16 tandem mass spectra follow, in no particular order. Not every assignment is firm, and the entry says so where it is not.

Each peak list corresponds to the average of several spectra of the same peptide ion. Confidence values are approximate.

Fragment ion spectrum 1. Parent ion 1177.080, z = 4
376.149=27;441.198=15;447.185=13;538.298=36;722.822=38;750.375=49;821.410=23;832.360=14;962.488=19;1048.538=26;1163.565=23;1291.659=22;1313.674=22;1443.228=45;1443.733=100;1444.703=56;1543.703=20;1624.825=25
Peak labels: 376.149 [b(3)] | 447.185 [int. PYDA] | 538.298 [y(4)] | 750.375 [y(6)] | 821.410 [y(7)] | 962.488 [y(17)(2+)] | 1048.538 [y(9)] | 1163.565 [y(10)] | 1291.659 [y(11)] | 1443.228 [y(26)(2+)] | 1443.733 [y(26)(2+) 13C] | 1624.825 [y(14)]
Candidate: YN[Deamidated]PKVDTAPHSAFYEVPYDATTSLLDALGYIKDNLAPDLSYR, tentative, 60%

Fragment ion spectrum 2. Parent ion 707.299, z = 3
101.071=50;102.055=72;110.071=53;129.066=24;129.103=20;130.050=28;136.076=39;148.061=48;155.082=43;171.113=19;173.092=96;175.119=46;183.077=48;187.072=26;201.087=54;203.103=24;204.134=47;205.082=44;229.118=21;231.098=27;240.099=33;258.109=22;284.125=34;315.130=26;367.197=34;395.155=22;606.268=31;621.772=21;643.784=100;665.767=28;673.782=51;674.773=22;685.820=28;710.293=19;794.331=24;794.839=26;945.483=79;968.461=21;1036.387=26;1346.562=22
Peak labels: 101.071 [Imm-Q] | 102.055 [a(1)] | 130.050 [y(1)-H2O] | 148.061 [y(1)] | 173.092 [a(2)] | 183.077 [b(2)-H2O] | 187.072 [y(2)-H2O] | 201.087 [b(2)] | 205.082 [y(2)] | 284.125 [b(3)-H2O] | 315.130 [y(3)-H2O] | 1036.387 [y(10)] | 1346.562 [y(14)]
Candidate: EATEQSQPAAAPEAPAAEQGE and a potassium ion in place of a proton (+37.956 Da), position not fixed by the fragments, fairly confident, 90%

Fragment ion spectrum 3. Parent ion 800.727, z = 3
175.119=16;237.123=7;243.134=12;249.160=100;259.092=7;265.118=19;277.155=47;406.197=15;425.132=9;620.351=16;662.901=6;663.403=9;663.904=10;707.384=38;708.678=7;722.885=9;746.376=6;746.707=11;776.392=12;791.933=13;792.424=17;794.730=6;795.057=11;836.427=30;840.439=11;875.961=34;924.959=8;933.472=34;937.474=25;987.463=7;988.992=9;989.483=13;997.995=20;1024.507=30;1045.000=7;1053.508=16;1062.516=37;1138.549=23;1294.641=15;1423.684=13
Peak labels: 175.119 [y(1)] | 243.134 [int. LE] | 249.160 [a(2)] | 259.092 [int. EE] | 277.155 [b(2)] | 406.197 [b(3)] | 620.351 [y(5)] | 707.384 [y(6)] | 708.678 [y(19)(3+)] | 746.376 [y(20)(3+)] | 746.707 [y(20)(3+) 13C] | 776.392 [y(14)(2+)] | 794.730 [parent-H2O(3+)] | 795.057 [parent-NH3(3+)] | 836.427 [y(7)] | 840.439 [y(15)(2+)] | 875.961 [y(16)(2+)] | 924.959 [y(17)-NH3(2+)] | 933.472 [y(17)(2+)] | 937.474 [y(8)] | 988.992 [y(18)-H2O(2+)] | 989.483 [y(18)-NH3(2+)] | 997.995 [y(18)(2+)] | 1024.507 [y(9)] | 1053.508 [y(19)-H2O(2+)] | 1062.516 [y(19)(2+)] | 1138.549 [y(10)] | 1294.641 [y(12)] | 1423.684 [y(13)]
Candidate: YLEEN[Deamidated]AKKEGVNSTESGLQFR, confident, 99%

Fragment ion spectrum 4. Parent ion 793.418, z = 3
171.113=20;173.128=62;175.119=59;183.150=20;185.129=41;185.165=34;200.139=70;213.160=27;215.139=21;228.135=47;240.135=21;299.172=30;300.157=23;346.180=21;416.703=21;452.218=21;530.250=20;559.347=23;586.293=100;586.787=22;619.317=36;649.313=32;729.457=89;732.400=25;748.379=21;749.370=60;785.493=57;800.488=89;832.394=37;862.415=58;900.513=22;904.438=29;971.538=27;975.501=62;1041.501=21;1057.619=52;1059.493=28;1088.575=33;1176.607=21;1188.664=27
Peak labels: 346.180 [b(3)] | 559.347 [y(5)] | 729.457 [y(7)] | 800.488 [y(8)] | 832.394 [b(7)] | 1057.619 [y(11)] | 1059.493 [b(10)-H2O] | 1188.664 [y(12)]
Candidate: VVM[Oxidation]M[Oxidation]PLEASSLMGSIAGIAELVK, fairly confident, 90%

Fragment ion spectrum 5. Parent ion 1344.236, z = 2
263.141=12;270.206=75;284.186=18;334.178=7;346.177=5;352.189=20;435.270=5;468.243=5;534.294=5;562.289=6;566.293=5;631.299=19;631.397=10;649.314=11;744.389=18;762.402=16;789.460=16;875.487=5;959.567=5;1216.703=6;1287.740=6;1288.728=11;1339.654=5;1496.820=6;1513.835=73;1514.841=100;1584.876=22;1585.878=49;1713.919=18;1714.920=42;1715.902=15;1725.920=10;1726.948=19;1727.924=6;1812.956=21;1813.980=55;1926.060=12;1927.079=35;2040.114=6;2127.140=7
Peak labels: 435.270 [y(3)] | 534.294 [a(5)] | 562.289 [b(5)] | 631.397 [y(5)] | 649.314 [b(6)] | 744.389 [b(7)-H2O] | 762.402 [b(7)] | 789.460 [y(7)] | 875.487 [b(8)] | 959.567 [y(9)] | 1216.703 [y(12)] | 1287.740 [y(13)] | 1496.820 [y(15)-NH3] | 1513.835 [y(15)] | 1514.841 [y(15) 13C] | 1584.876 [y(16)] | 1713.919 [y(17)] | 1926.060 [y(19)]
Candidate: YLDGLSIIVEAPEAGSLGIGTPVLFR, confident, 99%

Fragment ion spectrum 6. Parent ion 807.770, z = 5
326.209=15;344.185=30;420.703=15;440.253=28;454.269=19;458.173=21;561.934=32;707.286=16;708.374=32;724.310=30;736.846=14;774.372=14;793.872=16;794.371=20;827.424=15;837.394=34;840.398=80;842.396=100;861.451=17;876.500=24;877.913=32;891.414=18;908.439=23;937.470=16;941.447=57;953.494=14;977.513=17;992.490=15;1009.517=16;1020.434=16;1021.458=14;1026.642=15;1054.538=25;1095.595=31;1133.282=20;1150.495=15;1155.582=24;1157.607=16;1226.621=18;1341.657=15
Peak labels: 420.703 [y(6)(2+)] | 458.173 [int. PNMD] | 561.934 [y(14)(3+)] | 736.846 [y(12)(2+)] | 793.872 [y(13)(2+)] | 794.371 [y(13)(2+) 13C] | 840.398 [y(6)] | 842.396 [y(14)(2+)] | 877.913 [y(15)(2+)] | 941.447 [y(7)] | 1020.434 [b(8)] | 1054.538 [y(8)] | 1150.495 [b(9)-NH3] | 1155.582 [y(9)] | 1226.621 [y(10)] | 1341.657 [y(11)]
Candidate: YTTTNYFEFYLPYYWN[Deamidated]IAPNMDATITPHYMHR, tentative, 60% / YTTTN[Deamidated]YFEFYLPYYWNIAPNMDATITPHYMHR, doubtful, 25%
The peaks do not settle the modification site.

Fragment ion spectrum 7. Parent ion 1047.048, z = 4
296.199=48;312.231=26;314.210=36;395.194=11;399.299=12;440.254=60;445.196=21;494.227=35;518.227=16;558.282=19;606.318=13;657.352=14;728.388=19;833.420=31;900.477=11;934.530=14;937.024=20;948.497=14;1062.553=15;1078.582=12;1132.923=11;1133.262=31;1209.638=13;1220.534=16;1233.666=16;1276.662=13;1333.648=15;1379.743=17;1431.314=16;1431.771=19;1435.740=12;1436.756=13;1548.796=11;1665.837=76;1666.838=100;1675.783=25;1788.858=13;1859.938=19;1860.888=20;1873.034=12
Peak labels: 312.231 [b(3)] | 900.477 [b(9)] | 934.530 [y(8)] | 937.024 [y(17)(2+)] | 1233.666 [y(11)] | 1431.771 [y(26)(2+)] | 1435.740 [y(13)] | 1436.756 [y(13) 13C] | 1548.796 [y(14)] | 1873.034 [y(17)]
Candidate: VVIAPSFADIFYGN[Deamidated]SFN[Deamidated]NQLLPVKLSDAEVDELFALVK, doubtful, 20% / VVIAPSFADIFYGN[Deamidated]SFNN[Deamidated]QLLPVKLSDAEVDELFALVK, doubtful, 20% / VVIAPSFADIFYGNSFN[Deamidated]N[Deamidated]QLLPVKLSDAEVDELFALVK, doubtful, 15%
The peaks do not settle the modification site.

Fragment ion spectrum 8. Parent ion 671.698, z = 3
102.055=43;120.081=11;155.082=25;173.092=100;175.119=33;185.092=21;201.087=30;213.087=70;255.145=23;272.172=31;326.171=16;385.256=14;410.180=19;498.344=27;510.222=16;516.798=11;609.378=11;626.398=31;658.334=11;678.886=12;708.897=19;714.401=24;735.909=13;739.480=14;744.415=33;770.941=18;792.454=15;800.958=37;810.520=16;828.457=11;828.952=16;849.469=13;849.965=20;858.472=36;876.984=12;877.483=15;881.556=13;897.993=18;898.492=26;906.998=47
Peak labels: 102.055 [Imm-E] | 173.092 [a(2)] | 175.119 [y(1)] | 185.092 [int. PD-CO] | 201.087 [b(2)] | 213.087 [int. PD] | 255.145 [y(2)-NH3] | 272.172 [y(2)] | 326.171 [int. PDI] | 385.256 [y(3)] | 498.344 [y(4)] | 609.378 [y(5)-NH3] | 626.398 [y(5)] | 708.897 [y(13)(2+)] | 735.909 [y(14)-NH3(2+)] | 739.480 [y(6)] | 744.415 [y(14)(2+)] | 792.454 [y(15)-NH3(2+)] | 800.958 [y(15)(2+)] | 810.520 [y(7)] | 849.469 [y(16)-H2O(2+)] | 849.965 [y(16)-NH3(2+)] | 858.472 [y(16)(2+)] | 881.556 [y(8)] | 897.993 [y(17)-H2O(2+)] | 898.492 [y(17)-NH3(2+)] | 906.998 [y(17)(2+)]
Candidate: AEPDIAALAELAALQLLPR plus a potassium ion in place of a proton (+37.956 Da), site not determined, confident, 99%

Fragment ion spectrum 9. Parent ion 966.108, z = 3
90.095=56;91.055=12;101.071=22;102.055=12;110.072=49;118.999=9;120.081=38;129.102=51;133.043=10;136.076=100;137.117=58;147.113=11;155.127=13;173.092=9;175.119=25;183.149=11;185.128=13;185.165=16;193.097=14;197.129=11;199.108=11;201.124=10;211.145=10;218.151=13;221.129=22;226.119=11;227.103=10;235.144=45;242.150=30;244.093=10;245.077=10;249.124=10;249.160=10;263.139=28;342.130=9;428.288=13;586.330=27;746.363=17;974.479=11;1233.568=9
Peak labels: 101.071 [Imm-Q] | 102.055 [Imm-E] | 133.043 [Imm-C(cam)] | 136.076 [Imm-Y] | 175.119 [y(1)] | 235.144 [a(2)] | 263.139 [b(2)] | 342.130 [int. PED] | 586.330 [y(5)] | 746.363 [y(6)] | 974.479 [y(8)] | 1233.568 [y(10)]
Candidate: YVLQVAPEDC[Carbamidomethyl]TGCNLC[Carbamidomethyl]VEVC[Carbamidomethyl]PAKDR, fairly confident, 90%

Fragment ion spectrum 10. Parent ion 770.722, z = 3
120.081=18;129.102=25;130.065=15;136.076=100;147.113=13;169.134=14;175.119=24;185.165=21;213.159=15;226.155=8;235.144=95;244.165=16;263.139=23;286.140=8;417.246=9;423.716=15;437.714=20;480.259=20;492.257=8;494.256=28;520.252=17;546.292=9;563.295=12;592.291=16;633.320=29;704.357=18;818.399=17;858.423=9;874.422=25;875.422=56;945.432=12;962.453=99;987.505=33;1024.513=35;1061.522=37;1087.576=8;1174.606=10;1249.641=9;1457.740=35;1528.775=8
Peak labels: 136.076 [Imm-Y] | 175.119 [y(1)] | 185.165 [int. LV-CO] | 213.159 [int. LV] | 235.144 [a(2)] | 263.139 [b(2)] | 286.140 [int. VEG] | 417.246 [y(3)] | 520.252 [int. PVEGH] | 546.292 [y(4)] | 633.320 [y(5)] | 704.357 [y(6)] | 818.399 [y(7)] | 874.422 [b(17)-NH3(2+)] | 875.422 [y(8)] | 945.432 [y(9)-NH3] | 962.453 [y(9)] | 1024.513 [y(19)(2+)] | 1061.522 [y(10)] | 1174.606 [y(11)] | 1249.641 [b(11)] | 1457.740 [y(13)] | 1528.775 [y(14)]
Candidate: YVPVEGHAPWLVSGNASELER, confident, 99%

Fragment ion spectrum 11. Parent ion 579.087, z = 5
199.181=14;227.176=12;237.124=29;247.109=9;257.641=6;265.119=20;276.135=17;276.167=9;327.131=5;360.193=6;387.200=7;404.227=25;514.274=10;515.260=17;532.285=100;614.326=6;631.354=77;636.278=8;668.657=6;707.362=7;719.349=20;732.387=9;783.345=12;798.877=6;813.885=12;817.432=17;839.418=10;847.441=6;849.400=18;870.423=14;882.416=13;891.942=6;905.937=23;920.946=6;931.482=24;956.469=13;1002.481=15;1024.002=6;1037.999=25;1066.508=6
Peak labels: 237.124 [a(2)] | 247.109 [b(2)-H2O] | 257.641 [y(4)-H2O(2+)] | 265.119 [b(2)] | 276.167 [y(2)] | 327.131 [int. PDN] | 360.193 [b(3)-H2O] | 387.200 [y(3)-NH3] | 404.227 [y(3)] | 514.274 [y(4)-H2O] | 515.260 [y(4)-NH3] | 532.285 [y(4)] | 614.326 [y(5)-NH3] | 631.354 [y(5)] | 668.657 [b(17)(3+)] | 817.432 [y(6)] | 839.418 [b(14)(2+)] | 1037.999 [b(18)(2+)]
Candidate: YTITFSRDEDKLHAPDNAWVQQTR, fairly confident, 90%

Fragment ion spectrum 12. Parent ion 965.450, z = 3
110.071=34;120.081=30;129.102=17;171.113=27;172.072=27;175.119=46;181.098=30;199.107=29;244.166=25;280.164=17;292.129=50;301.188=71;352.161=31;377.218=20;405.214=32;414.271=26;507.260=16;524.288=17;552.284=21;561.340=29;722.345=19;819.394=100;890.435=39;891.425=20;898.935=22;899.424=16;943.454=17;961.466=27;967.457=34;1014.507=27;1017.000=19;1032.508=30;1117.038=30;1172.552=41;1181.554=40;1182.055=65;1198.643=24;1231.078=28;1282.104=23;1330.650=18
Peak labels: 110.071 [Imm-H] | 120.081 [Imm-F] | 172.072 [b(2)] | 175.119 [y(1)] | 352.161 [b(4)-H2O] | 507.260 [y(5)] | 722.345 [y(8)] | 819.394 [y(9)] | 890.435 [y(10)] | 891.425 [y(10) 13C] | 943.454 [y(11)-H2O] | 961.466 [y(11)] | 1014.507 [y(12)-H2O] | 1032.508 [y(12)] | 1172.552 [y(14)-CH4SO]
Candidate: GNPTVEAEVHLEGGFVGM[Oxidation]AAAPSGASTGSR, carrying a sodium ion in place of a proton (+21.982 Da) at an undetermined site, fairly confident, 90%

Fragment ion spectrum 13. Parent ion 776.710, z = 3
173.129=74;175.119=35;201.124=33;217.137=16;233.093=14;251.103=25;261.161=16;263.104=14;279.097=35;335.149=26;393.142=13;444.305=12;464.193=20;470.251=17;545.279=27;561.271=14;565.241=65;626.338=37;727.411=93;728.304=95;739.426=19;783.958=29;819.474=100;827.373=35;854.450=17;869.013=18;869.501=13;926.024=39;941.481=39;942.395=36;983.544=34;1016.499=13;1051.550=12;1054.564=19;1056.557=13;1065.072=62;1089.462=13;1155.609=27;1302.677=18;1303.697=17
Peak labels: 175.119 [y(1)] | 251.103 [a(2)] | 279.097 [b(2)] | 470.251 [y(4)] | 626.338 [y(6)] | 739.426 [y(7)] | 854.450 [y(8)] | 941.481 [y(9)] | 1016.499 [y(19)-H2O(2+)] | 1054.564 [y(10)] | 1155.609 [y(11)] | 1302.677 [y(12)] | 1303.697 [y(12) 13C]
Candidate: YDYSN[Deamidated]PATLFTLSDIGVSAHR, confident, 99%

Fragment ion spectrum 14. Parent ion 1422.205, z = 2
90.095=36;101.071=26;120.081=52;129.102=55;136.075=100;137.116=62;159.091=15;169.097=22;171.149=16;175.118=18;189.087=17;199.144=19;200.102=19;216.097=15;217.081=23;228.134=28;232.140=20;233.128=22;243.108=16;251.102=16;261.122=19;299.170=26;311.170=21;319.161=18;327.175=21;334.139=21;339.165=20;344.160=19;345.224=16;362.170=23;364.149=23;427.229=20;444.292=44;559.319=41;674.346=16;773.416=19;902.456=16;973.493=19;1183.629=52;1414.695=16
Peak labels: 101.071 [Imm-Q] | 136.075 [Imm-Y] | 159.091 [Imm-W] | 169.097 [int. AP] | 171.149 [a(2)] | 175.118 [y(1)] | 199.144 [b(2)] | 200.102 [int. AQ] | 228.134 [int. NL] | 232.140 [y(2)] | 233.128 [int. PY-CO] | 261.122 [int. PY] | 299.170 [int. VAQ] | 344.160 [int. PYT-H2O] | 345.224 [y(3)] | 362.170 [int. PYT] | 444.292 [y(4)] | 559.319 [y(5)] | 674.346 [y(6)] | 773.416 [y(7)] | 902.456 [y(8)] | 973.493 [y(9)] | 1183.629 [y(11)] | 1414.695 [y(13)]
Candidate: VVAQGAPYTWENLCQPLAEVDDVLGR, fairly confident, 90%

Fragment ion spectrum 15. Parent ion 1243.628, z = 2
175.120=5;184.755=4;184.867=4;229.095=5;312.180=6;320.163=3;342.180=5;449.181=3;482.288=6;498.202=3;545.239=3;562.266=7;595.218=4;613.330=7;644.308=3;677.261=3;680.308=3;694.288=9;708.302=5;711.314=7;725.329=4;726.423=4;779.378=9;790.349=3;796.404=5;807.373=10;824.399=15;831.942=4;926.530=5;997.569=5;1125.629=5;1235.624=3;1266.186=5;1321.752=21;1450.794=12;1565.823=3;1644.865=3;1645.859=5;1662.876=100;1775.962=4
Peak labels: 175.120 [y(1)] | 229.095 [int. NN] | 312.180 [y(2)] | 320.163 [b(3)] | 342.180 [int. NNI] | 449.181 [int. GYNN] | 482.288 [y(4)] | 498.202 [int. YGYN] | 613.330 [y(5)] | 694.288 [b(6)-NH3] | 711.314 [b(6)] | 796.404 [a(7)] | 807.373 [b(7)-NH3] | 824.399 [b(7)] | 831.942 [y(15)(2+)] | 926.530 [y(8)] | 997.569 [y(9)] | 1125.629 [y(10)] | 1321.752 [y(12)] | 1450.794 [y(13)] | 1565.823 [y(14)] | 1644.865 [y(15)-H2O] | 1645.859 [y(15)-NH3] | 1662.876 [y(15)] | 1775.962 [y(16)]
Candidate: VYGYNNIPDEPVQASLIMGIHR, confident, 99%

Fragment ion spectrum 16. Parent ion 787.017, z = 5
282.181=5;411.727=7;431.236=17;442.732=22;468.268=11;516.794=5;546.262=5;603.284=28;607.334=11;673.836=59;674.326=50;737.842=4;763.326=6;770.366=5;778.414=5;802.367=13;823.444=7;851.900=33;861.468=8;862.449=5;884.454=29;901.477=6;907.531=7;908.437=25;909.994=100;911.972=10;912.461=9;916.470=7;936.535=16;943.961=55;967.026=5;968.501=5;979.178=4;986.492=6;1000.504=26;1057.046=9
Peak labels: 282.181 [int. PLA] | 431.236 [y(3)] | 442.732 [y(8)(2+)] | 546.262 [y(4)] | 603.284 [y(5)] | 674.326 [y(6)] | 737.842 [b(12)(2+)] | 763.326 [b(6)] | 802.367 [b(13)(2+)] | 851.900 [b(14)(2+)] | 861.468 [y(16)(2+)] | 884.454 [y(8)] | 901.477 [y(17)-NH3(2+)] | 908.437 [b(15)(2+)] | 909.994 [y(17)(2+)] | 943.961 [b(16)(2+)] | 1000.504 [b(17)(2+)] | 1057.046 [b(18)(2+)]
Candidate: YIMM[Oxidation]HAPTERLDEVIALLPGAERPTILPLAGDQQR, tentative, 45% / YIM[Oxidation]MHAPTERLDEVIALLPGAERPTILPLAGDQQR, tentative, 45%
The peaks do not settle the modification site.

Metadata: Sample from Escherichia coli. Fragmentation: HCD.